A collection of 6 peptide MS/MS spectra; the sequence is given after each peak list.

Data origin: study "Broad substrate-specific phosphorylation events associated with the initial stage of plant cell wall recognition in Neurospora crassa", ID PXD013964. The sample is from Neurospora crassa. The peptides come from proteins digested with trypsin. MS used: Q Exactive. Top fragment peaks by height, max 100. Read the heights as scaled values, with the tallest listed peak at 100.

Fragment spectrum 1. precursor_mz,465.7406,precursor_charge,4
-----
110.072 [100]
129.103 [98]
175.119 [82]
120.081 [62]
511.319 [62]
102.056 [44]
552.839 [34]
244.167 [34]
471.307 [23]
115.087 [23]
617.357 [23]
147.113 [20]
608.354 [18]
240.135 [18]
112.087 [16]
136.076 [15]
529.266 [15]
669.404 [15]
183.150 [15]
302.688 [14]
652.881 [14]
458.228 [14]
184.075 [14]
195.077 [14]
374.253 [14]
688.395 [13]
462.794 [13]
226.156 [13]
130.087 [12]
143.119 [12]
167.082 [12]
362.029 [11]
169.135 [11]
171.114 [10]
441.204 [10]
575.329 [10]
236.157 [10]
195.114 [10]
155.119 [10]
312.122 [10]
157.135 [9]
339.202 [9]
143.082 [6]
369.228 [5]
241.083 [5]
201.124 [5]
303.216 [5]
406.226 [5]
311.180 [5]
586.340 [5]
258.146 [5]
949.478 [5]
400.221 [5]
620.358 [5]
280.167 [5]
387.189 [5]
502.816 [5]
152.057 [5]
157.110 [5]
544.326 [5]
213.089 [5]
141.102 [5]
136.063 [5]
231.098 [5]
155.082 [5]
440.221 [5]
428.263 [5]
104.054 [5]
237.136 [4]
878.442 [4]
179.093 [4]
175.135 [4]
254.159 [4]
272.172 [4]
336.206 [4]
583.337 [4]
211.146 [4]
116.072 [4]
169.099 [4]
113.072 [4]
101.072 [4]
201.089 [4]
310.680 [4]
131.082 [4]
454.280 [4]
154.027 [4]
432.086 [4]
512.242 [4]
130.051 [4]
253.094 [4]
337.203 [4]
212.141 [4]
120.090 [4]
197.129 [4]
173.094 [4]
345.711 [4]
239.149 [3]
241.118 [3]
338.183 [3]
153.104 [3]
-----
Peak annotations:
175.12	y1 +R
303.22	y2 +K
374.25	y3 +A
471.31	y4 +P
236.16	y4²⁺
669.40	y6 +PT
462.79	y8²⁺ +VR
511.32	y9²⁺ +P
258.15	b2 +KE
387.19	b3 +E
458.23	b4 +A
529.27	b5 +A
157.11	y1-H2O
454.28	y4-NH3
552.84	y10-H3PO4²⁺
617.36	y11-H3PO4²⁺
652.88	y12-H3PO4²⁺
688.40	y13-H3PO4²⁺
240.14	b2-H2O
241.12	b2-NH3
440.22	b4-H2O
441.20	b4-NH3
512.24	b5-NH3
102.06	E immonium
112.09	R-NH3 immonium
Match: KEEAAET[+79.9663]PVRPTPAKR, almost certain, 99%

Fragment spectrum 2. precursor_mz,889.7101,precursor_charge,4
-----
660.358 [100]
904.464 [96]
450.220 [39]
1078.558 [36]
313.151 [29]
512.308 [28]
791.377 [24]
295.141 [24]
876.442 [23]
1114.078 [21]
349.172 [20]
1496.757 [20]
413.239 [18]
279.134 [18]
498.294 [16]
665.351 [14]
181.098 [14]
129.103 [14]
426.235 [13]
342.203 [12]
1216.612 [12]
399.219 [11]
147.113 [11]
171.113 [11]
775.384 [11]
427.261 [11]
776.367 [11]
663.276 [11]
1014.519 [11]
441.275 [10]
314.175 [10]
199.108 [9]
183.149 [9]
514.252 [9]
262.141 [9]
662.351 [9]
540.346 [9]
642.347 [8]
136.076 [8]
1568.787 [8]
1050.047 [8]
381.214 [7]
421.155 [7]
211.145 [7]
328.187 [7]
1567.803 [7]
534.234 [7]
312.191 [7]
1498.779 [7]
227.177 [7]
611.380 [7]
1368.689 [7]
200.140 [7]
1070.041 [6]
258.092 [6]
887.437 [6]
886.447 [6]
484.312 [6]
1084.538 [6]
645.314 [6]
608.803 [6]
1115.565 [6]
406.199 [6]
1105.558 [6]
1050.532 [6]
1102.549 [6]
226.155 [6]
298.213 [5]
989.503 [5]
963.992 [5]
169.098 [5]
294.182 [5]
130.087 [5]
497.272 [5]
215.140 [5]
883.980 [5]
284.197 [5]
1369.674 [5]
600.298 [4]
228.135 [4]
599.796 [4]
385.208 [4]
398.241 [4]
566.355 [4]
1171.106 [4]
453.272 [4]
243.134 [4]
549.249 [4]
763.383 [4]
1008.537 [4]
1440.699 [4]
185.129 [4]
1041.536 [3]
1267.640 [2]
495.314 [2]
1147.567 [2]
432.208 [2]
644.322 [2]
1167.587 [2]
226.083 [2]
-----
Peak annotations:
147.11	y1 +K
262.14	y2 +D
349.17	y3 +S
450.22	y4 +T
660.36	y6 +PI
775.38	y7 +D
876.44	y8 +T
989.50	y9 +I
1147.57	y11 +SA
883.98	y17²⁺
963.99	y18²⁺ +C[+57.0215]
1014.52	y19²⁺ +T
1050.05	y20²⁺ +A
1078.56	y21²⁺ +G
1114.08	y22²⁺ +A
226.16	b2 +KP
549.25	b4 +C[+57.0215]Y
791.38	b6 +IE
904.46	b7 +I
1102.55	b9 +PT
1216.61	b10 +N
608.80	b10²⁺
665.35	b11²⁺ +L
129.10	y1-H2O
130.09	y1-NH3
432.21	y4-H2O
642.35	y6-H2O
1041.54	y20-NH3²⁺
1070.04	y21-NH3²⁺
1105.56	y22-NH3²⁺
644.32	b5-H2O
645.31	b5-NH3
886.45	b7-H2O
887.44	b7-NH3
1084.54	b9-H2O
599.80	b10-H2O²⁺
600.30	b10-NH3²⁺
1440.70	b13-NH3
763.38	a6
171.11	internal-PT-CO
181.10	internal-PT-H2O
183.15	internal-IP-CO
185.13	internal-LA
199.11	internal-PT
200.14	internal-NL-CO
211.15	internal-IP
215.14	internal-IT
228.14	internal-NL
243.13	internal-IE
258.09	internal-PC[+57.0215]
294.18	internal-IPT-H2O
295.14	internal-PTN-H2O
312.19	internal-IPT
313.15	internal-PTN
406.20	internal-YIE
421.16	internal-PC[+57.0215]Y
426.24	internal-IPTN
453.27	internal-IEIP
497.27	internal-PTNLA
514.25	internal-PITSD
776.37	internal-PC[+57.0215]YIEI
136.08	Y immonium
Match: KPC[+57.0215]YIEIPTNLAGATC[+57.0215]VRPGPISAITDPITSDK, almost certain, 99%

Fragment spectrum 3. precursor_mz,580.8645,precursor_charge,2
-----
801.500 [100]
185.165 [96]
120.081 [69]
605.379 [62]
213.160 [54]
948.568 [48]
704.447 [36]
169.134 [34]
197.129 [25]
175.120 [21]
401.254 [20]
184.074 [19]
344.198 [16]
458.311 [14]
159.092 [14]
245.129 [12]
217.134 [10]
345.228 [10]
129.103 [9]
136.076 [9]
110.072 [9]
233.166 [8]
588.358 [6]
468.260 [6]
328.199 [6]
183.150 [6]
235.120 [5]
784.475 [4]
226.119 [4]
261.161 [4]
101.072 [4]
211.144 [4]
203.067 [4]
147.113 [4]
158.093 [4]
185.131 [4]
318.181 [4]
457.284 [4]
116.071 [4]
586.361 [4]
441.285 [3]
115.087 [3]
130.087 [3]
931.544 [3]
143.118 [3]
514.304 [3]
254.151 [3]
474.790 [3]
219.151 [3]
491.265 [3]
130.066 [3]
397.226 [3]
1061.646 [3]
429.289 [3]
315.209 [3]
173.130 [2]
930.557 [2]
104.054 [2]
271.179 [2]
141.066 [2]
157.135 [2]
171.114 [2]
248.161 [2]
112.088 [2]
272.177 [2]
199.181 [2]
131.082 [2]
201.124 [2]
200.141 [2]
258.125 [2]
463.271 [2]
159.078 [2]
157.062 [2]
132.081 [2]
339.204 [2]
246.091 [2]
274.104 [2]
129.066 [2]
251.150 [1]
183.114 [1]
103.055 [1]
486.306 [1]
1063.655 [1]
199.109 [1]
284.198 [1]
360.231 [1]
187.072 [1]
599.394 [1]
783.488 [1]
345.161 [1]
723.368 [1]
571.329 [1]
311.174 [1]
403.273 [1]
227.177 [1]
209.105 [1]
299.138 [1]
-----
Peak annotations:
175.12	y1 +R
345.23	y3 +GL
458.31	y4 +L
605.38	y5 +F
704.45	y6 +V
801.50	y7 +P
401.25	y7²⁺
948.57	y8 +F
474.79	y8²⁺
1061.65	y9 +I
213.16	b2 +VI
360.23	b3 +F
457.28	b4 +P
158.09	y1-NH3
271.18	y2-NH3
328.20	y3-NH3
441.29	y4-NH3
588.36	y5-NH3
784.48	y7-NH3
931.54	y8-NH3
185.17	a2
429.29	a4
143.12	internal-LG-CO
169.13	internal-PV-CO
171.11	internal-LG
197.13	internal-PV
217.13	internal-FP-CO
233.17	internal-IF-CO
245.13	internal-FP
261.16	internal-IF
284.20	internal-LGL
318.18	internal-FLG
344.20	internal-FPV
491.27	internal-FPVF
514.30	internal-PVFLG
112.09	R-NH3 immonium
120.08	F immonium
Match: VIFPVFLGLR, almost certain, 99%

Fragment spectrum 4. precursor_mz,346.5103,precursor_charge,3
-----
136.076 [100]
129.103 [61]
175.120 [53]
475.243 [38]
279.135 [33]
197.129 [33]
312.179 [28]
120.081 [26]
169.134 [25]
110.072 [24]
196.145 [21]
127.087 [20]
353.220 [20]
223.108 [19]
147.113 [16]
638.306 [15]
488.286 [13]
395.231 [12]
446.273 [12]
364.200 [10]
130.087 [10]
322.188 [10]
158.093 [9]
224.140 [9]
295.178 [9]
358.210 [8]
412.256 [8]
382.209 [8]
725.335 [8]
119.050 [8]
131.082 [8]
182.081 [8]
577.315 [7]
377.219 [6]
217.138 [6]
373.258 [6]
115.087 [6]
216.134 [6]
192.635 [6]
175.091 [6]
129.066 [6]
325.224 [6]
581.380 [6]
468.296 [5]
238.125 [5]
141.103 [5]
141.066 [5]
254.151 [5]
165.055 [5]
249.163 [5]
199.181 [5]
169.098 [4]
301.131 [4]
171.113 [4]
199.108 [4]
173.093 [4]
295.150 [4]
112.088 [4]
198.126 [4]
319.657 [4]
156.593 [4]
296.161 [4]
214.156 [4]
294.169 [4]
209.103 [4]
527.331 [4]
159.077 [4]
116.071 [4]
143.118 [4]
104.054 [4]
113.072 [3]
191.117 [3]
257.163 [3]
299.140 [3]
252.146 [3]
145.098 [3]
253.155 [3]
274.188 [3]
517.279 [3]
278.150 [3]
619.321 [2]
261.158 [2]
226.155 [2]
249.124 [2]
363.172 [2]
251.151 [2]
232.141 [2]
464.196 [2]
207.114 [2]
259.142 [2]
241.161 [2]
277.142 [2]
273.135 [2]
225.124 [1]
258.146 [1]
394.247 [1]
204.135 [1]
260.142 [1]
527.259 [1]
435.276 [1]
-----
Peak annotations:
175.12	y1 +R
312.18	y2 +H
156.59	y2²⁺
475.24	y3 +Y
238.13	y3²⁺
638.31	y4 +Y
319.66	y4²⁺
725.34	y5 +S
363.17	y5²⁺
158.09	y1-NH3
294.17	y2-H2O
295.15	y2-NH3
224.14	b2-H2O
225.12	b2-NH3
295.18	b3-H2O
296.16	b3-NH3
382.21	b4-H2O
214.16	a2
464.20	internal-YYH
110.07	H immonium
112.09	R-NH3 immonium
136.08	Y immonium
Match: QLASYYHR, almost certain, 99%

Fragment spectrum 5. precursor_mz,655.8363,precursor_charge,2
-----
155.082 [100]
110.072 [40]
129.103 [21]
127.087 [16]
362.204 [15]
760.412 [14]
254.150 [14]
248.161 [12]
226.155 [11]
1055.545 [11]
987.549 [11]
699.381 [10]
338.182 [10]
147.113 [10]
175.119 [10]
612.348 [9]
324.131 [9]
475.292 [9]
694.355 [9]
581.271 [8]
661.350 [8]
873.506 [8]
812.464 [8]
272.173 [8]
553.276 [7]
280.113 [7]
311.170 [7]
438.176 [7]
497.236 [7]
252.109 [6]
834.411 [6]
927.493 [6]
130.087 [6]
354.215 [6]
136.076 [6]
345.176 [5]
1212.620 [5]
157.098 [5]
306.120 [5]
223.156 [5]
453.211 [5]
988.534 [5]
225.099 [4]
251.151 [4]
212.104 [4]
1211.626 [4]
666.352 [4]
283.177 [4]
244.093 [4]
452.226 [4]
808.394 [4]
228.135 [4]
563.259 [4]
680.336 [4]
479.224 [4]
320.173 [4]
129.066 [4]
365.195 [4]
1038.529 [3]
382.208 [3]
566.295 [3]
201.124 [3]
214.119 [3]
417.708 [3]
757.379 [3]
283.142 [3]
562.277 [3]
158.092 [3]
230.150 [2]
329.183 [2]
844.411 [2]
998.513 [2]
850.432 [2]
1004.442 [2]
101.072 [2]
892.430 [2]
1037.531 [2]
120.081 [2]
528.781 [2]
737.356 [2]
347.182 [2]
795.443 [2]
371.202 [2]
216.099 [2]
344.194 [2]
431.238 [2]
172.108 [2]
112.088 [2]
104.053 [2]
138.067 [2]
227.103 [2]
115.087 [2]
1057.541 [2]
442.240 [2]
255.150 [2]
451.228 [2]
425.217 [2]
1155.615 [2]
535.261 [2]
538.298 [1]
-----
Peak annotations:
175.12	y1 +R
431.24	y4 +AQG
562.28	y5 +M
661.35	y6 +V
760.41	y7 +V
873.51	y8 +I
987.55	y9 +N
324.13	b3 +DAH
438.18	b4 +N
158.09	y1-NH3
306.12	b3-H2O
101.07	Q immonium
104.05	M immonium
110.07	H immonium
112.09	R-NH3 immonium
Match: DAHNIVVMAQGR, almost certain, 99%

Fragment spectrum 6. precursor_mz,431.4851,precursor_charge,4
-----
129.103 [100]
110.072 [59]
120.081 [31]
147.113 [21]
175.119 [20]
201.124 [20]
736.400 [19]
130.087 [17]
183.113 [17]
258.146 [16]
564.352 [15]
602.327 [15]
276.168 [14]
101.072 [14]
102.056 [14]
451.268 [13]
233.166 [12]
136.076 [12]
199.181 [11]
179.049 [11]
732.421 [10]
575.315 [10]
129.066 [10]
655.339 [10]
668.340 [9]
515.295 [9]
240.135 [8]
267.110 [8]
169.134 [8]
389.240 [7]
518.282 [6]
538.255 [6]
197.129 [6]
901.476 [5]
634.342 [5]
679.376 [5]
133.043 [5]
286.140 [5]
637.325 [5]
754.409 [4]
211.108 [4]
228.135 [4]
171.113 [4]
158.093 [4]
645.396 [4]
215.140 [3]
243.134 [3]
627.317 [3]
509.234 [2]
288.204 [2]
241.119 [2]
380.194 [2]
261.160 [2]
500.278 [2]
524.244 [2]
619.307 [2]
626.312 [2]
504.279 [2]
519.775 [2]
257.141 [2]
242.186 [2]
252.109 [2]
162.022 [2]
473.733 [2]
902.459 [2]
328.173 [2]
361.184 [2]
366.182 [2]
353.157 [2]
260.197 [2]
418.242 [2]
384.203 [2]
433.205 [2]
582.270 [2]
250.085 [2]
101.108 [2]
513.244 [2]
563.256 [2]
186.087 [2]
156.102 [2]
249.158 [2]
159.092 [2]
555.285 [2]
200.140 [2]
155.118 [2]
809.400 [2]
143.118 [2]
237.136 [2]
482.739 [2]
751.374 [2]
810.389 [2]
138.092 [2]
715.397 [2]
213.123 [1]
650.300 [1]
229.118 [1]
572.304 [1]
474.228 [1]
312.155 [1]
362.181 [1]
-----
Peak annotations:
147.11	y1 +K
389.24	y3 +LE
518.28	y4 +E
655.34	y5 +H
328.17	y5²⁺
754.41	y6 +V
901.48	y7 +F
519.78	y8²⁺ +H
627.32	y10²⁺ +TN
242.19	b2 +LK
129.10	y1-H2O
130.09	y1-NH3
258.15	y2-H2O
637.33	y5-H2O
736.40	y6-H2O
668.34	y11-NH3²⁺
353.16	internal-TNH
362.18	internal-HEL-H2O
380.19	internal-HEL
384.20	internal-HFV
509.23	internal-HELE
513.24	internal-FVHE
101.11	K immonium
102.06	E immonium
110.07	H immonium
120.08	F immonium
Match: LKEVTNHFVHELEK, almost certain, 99%